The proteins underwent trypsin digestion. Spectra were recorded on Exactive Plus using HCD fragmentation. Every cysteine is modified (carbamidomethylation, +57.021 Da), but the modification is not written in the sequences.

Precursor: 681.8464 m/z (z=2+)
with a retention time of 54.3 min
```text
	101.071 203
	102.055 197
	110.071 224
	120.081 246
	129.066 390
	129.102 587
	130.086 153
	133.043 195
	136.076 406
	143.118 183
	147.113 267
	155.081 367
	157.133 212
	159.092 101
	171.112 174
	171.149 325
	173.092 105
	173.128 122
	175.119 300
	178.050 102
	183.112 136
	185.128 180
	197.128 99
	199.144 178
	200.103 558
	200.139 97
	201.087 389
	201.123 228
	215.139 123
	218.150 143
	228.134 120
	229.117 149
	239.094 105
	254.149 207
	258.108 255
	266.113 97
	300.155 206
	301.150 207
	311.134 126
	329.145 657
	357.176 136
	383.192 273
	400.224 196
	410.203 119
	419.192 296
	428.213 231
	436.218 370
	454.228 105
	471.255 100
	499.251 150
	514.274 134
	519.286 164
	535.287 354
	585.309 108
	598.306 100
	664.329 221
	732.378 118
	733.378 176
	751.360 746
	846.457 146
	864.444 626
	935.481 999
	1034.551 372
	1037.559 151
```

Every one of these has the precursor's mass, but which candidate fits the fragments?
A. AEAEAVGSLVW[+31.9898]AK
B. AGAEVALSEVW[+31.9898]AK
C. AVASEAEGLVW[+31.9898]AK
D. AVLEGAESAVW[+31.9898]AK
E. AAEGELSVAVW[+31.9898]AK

Option: B; peptide: AGAEVALSEVW[+31.9898]AK. Matching the b and y ions to the spectrum gives 5 for A, 14 for B, 5 for C, 5 for D and 6 for E.

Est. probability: 0.90
Fragment matches: 101.071 (a2), 102.055 (imm(E)), 129.066 (b2), 129.102 (y1-H2O), 130.086 (y1-NH3), 143.118 (VA-CO internal), 147.113 (y1), 157.133 (AL-CO internal), 159.092 (imm(W)), 171.112 (VA internal), 173.092 (AE-CO internal), 185.128 (AL internal), 200.103 (b3), 200.139 (y2-H2O), 201.087 (AE internal), 201.123 (y2-NH3), 218.150 (y2), 229.117 (EV internal), 258.108 (GAE internal), 300.155 (AEV internal), 301.150 (a4), 311.134 (b4-H2O), 329.145 (b4), 357.176 (GAEV internal), 410.203 (b5-H2O), 419.192 (y3-NH3), 428.213 (b5), 436.218 (y3), 471.255 (a6), 499.251 (b6), 535.287 (y4), 664.329 (y5), 751.360 (y6), 864.444 (y7), 935.481 (y8), 1034.551 (y9)